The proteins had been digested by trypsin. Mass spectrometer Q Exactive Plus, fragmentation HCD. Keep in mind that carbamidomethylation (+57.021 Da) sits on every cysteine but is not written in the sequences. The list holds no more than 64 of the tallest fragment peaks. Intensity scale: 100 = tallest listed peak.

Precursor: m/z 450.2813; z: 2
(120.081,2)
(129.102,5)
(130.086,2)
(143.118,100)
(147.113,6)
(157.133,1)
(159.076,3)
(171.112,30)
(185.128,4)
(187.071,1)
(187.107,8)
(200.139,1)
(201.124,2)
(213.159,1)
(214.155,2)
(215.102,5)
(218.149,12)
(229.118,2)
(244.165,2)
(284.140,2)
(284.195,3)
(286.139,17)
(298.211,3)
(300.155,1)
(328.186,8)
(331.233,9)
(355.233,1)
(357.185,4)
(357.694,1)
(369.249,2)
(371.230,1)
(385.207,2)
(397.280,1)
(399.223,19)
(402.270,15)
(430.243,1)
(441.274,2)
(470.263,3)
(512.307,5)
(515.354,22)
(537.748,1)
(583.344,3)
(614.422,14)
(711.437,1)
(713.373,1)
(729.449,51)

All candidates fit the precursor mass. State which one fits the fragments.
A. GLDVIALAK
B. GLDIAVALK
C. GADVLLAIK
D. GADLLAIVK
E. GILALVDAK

A
Matched b and y ions: 10 for A, 8 for B, 2 for C, 2 for D and 6 for E.

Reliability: 99%
Assignments:
m/z 143.12: a2
m/z 729.45: y7
m/z 171.11: b2
m/z 515.35: y5
m/z 399.22: int(DVIA)
m/z 286.14: b3
m/z 402.27: y4
m/z 614.42: y6
m/z 218.15: y2
m/z 331.23: y3
m/z 187.11: int(DV-CO)
m/z 328.19: int(LDV)
m/z 147.11: y1
m/z 215.10: int(DV)
m/z 129.10: y1-H2O
m/z 185.13: int(IA)
m/z 284.20: int(VIA)
m/z 298.21: int(IAL)
m/z 441.27: precursor-H2O²⁺
m/z 130.09: y1-NH3
m/z 229.12: int(LD)
m/z 385.21: b4
m/z 369.25: int(IALA)
m/z 201.12: y2-NH3
m/z 157.13: int(IA-CO)
m/z 200.14: y2-H2O
m/z 711.44: y7-H2O
m/z 213.16: int(VI)
m/z 397.28: int(VIAL)